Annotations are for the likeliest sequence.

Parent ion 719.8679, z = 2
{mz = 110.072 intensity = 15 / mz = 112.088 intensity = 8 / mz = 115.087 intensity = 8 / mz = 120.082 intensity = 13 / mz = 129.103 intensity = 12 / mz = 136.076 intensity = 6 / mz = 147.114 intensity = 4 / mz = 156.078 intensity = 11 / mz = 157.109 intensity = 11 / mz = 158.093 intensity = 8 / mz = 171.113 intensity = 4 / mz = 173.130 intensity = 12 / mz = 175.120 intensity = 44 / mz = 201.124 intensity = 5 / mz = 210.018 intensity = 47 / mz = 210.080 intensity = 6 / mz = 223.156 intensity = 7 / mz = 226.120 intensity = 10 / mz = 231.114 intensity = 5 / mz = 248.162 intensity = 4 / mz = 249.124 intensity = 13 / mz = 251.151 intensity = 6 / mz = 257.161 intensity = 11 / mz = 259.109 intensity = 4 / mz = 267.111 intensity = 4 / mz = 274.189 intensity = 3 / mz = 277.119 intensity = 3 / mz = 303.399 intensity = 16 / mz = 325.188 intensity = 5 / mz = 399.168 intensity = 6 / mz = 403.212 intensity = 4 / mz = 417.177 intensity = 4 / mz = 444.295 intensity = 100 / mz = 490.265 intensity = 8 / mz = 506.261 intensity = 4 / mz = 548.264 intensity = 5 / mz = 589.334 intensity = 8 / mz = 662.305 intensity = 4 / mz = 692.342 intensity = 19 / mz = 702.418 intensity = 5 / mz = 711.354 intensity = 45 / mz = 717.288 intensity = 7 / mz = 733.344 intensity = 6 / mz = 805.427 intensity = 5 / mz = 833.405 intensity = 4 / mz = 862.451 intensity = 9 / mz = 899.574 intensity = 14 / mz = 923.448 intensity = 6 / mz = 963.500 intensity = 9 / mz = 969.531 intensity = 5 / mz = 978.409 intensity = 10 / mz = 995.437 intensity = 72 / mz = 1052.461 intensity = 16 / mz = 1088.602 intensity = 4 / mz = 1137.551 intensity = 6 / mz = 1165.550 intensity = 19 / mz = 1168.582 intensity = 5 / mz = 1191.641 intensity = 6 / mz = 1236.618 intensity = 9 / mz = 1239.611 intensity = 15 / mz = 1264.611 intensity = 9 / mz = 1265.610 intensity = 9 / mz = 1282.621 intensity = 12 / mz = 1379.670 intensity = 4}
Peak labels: 175.12 -> y1 +R | 274.19 -> y2 +V | 444.30 -> y4 +GL | 1168.58 -> y10 | 1282.62 -> y11 +N | 548.26 -> b4 | 662.31 -> b5 +N | 733.34 -> b6 +A | 995.44 -> b8 +FD | 1052.46 -> b9 +G | 1165.55 -> b10 +L | 1264.61 -> b11 +V | 157.11 -> y1-18 | 158.09 -> y1-17 | 257.16 -> y2-17 | 1265.61 -> y11-17 | 978.41 -> b8-17 | 1137.55 -> a10 | 1236.62 -> a11 | 711.35 -> precursor-17(2+) | 171.11 -> int. GL | 112.09 -> imm. R-17 | 120.08 -> imm. F | 136.08 -> imm. Y
ID: RNYNNAFDGLVR
P(correct): 99%
Modified residues: none
Molecular formula: C62H95N21O19
Theoretical neutral mass: 1437.7113 Da
Explained intensity: 56%
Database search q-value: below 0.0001
Protein: BcDNA.GH02431 (Dic1, Q9Y166)
Protein positions: 133-144
Neutral mass: 1437.721 Da
Order not fixed by the main ion series: Y3-N4, F7-D8

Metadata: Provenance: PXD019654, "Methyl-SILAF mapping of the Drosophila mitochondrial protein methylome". In terms of species, the sample is from Drosophila melanogaster. The digest was prepared with trypsin. Note that fragmentation was by HCD.